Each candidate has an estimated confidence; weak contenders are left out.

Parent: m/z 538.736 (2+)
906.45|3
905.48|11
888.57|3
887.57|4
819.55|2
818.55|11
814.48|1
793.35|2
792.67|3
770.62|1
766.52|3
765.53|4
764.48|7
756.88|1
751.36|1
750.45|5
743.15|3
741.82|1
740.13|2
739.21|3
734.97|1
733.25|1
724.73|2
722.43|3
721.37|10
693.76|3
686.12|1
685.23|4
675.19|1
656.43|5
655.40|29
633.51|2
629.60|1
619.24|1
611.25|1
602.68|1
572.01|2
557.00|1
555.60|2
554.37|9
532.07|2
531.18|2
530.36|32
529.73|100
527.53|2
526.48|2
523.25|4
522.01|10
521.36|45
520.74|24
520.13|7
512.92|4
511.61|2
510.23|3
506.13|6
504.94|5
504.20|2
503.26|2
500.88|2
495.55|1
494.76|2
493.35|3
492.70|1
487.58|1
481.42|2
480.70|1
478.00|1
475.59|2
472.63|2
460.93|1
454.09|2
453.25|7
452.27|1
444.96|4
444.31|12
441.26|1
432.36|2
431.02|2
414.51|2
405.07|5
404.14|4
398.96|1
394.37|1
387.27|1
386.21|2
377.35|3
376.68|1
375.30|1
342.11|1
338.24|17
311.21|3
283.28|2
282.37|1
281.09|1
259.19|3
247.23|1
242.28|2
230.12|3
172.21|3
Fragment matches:
m/z 172.21: b2
m/z 259.19: b3
m/z 338.24: y2
m/z 404.14: b4-18
m/z 444.31: y7-18^2
m/z 453.25: y3
m/z 454.09: y3 M+1
m/z 529.73: p-18^2
m/z 554.37: y4
m/z 655.40: y5
m/z 656.43: y5 M+1
m/z 721.37: b7-18
m/z 818.55: y6
m/z 819.55: y6 M+1
m/z 905.48: y7
m/z 906.45: y7 M+1
Sequence: GNSYTTDYR
Posterior probability: 99%
Chemical formula: C45H65N13O18
Theoretical neutral mass: 1075.4571 Da
Intensity explained: 44%
Bond coverage: 6 of 8
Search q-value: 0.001
Neutral mass: 1075.457 Da
Order not fixed by the main ion series: G1-N2, Y8-R9

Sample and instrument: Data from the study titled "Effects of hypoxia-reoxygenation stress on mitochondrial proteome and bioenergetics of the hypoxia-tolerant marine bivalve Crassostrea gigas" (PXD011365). Source species: Magallana gigas. Recorded for this sample: material: gill mitochondria. The digestion used trypsin. The technique used to fragment the peptides was CID. Fragment masses are of low resolution, good to about 0.5 m/z.